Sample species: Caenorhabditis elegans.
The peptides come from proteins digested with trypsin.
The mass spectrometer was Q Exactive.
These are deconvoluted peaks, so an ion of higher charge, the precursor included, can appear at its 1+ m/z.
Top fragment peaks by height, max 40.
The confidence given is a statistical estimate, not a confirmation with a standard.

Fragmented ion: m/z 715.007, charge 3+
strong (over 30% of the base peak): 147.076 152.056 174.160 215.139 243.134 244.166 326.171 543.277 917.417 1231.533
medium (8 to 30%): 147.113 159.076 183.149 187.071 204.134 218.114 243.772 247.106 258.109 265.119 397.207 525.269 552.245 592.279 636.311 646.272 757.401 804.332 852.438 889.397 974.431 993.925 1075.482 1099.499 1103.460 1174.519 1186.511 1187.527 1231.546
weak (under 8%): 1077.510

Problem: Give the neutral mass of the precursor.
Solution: The m/z less the proton mass (1.00728), all multiplied by 3, is 2141.999 Da.

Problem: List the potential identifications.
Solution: VDRC(cam)DSALGEAGLGAQPIDAQ
How sure: 0.99
Not ruled out: none close

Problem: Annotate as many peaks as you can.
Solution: 147.076 y1, 543.277 y5, 326.171 int(PID), 1231.533 b12, 917.417 b8, 804.332 b7, 397.207 int(PIDA), 187.071 int(GE), 552.245 b10++, 218.114 y2, 159.076 int(SA), 974.431 b9, 525.269 y5-H2O, 646.272 b5, 1174.519 b11, 258.109 int(GEA)

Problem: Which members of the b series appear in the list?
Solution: b5, b7, b8, b9, b10, b11 and b12.

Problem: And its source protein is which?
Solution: CSD domain-containing protein (cey-2, P91306), residues 246 to 266.